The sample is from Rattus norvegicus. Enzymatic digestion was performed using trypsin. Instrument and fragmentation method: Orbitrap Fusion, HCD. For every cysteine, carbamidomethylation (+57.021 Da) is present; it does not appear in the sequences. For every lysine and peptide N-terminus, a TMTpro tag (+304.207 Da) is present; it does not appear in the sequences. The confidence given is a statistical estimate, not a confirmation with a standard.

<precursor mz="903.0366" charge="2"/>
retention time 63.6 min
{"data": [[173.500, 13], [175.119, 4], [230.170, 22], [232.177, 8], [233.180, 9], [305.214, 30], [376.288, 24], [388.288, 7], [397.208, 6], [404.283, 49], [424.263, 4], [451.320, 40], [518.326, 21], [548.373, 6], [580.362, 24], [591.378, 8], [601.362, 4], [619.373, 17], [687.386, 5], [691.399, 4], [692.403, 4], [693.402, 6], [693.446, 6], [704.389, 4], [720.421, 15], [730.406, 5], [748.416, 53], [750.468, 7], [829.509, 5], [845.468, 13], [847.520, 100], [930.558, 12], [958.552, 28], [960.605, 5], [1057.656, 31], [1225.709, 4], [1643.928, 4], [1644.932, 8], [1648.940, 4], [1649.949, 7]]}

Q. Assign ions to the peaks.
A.
* 451.320 = y1+ +K
* 580.362 = y2+ +E
* 693.446 = y3+ +I
* 750.468 = y4+ +G
* 847.520 = y5+ +P
* 424.263 = y5++
* 960.605 = y6+ +L
* 1057.656 = y7+ +P
* 404.283 = b1+ +V
* 518.326 = b2+ +N
* 619.373 = b3+ +T
* 748.416 = b4+ +E
* 845.468 = b5+ +P
* 958.552 = b6+ +L
* 1225.709 = b9+ +PGI
* 829.509 = y5-H2O+
* 601.362 = b3-H2O+
* 730.406 = b4-H2O+
* 376.288 = a1+
* 591.378 = a3+
* 720.421 = a4+
* 930.558 = a6+
* 397.208 = PGIE internal
* 305.214 = cleaved tag

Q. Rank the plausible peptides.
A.
- VNTEPLPGIEK - high

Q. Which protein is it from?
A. Phenazine biosynthesis-like domain-containing protein (Pbld, Q68G31), residues 179 to 189; the same sequence is also encoded elsewhere (other genes: 2).

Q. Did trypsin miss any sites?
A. None.

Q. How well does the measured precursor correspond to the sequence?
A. Theory gives m/z 903.0368; the error is then -0.3 ppm.